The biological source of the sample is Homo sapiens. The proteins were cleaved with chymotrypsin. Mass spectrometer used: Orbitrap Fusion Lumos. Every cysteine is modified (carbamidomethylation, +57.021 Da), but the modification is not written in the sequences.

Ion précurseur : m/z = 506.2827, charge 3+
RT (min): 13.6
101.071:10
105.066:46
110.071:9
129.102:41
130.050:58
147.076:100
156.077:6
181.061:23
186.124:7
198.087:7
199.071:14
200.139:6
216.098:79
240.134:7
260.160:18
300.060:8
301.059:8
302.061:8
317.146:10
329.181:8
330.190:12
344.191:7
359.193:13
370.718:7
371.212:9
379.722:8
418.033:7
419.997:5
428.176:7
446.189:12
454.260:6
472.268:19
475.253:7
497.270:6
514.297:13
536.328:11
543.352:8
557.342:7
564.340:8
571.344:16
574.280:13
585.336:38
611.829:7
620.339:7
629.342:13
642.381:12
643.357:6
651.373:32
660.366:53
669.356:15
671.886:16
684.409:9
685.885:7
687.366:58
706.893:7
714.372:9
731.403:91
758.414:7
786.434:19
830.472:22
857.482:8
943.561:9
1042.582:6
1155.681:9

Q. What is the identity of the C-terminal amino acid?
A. The residue is glutamine (Q).

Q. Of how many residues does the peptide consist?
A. A total of 14 residues.

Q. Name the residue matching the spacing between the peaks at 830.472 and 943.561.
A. The gap amounts to 113.089; the matching residue is leucine or isoleucine (L/I) at residue mass 113.084.

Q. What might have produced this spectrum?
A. SQTEKLVAGKSQIQ
Estimated confidence: 99%

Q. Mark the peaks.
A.
- imm. Q, 101.07
- y_1-NH3, 130.05
- y_1, 147.08
- int(GK), 186.12
- b_2-H2O, 198.09
- b_2-NH3, 199.07
- b_2, 216.10
- y_2, 260.16
- b_3, 317.15
- int(SQI), 329.18
- b_6(2+), 344.19
- int(TEK), 359.19
- b_4-H2O, 428.18
- b_4, 446.19
- y_4, 475.25
- y_10(2+), 536.33
- b_5, 574.28
- y_5-H2O, 585.34
- b_12-H2O(2+), 620.34
- b_12(2+), 629.34
- y_12(2+), 651.37
- y_6, 660.37
- b_6-H2O, 669.36
- b_13(2+), 685.89
- b_6, 687.37
- y_13-NH3(2+), 706.89
- y_7-NH3, 714.37
- y_7, 731.40
- b_7, 786.43
- y_8, 830.47
- y_9, 943.56
- b_10, 1042.58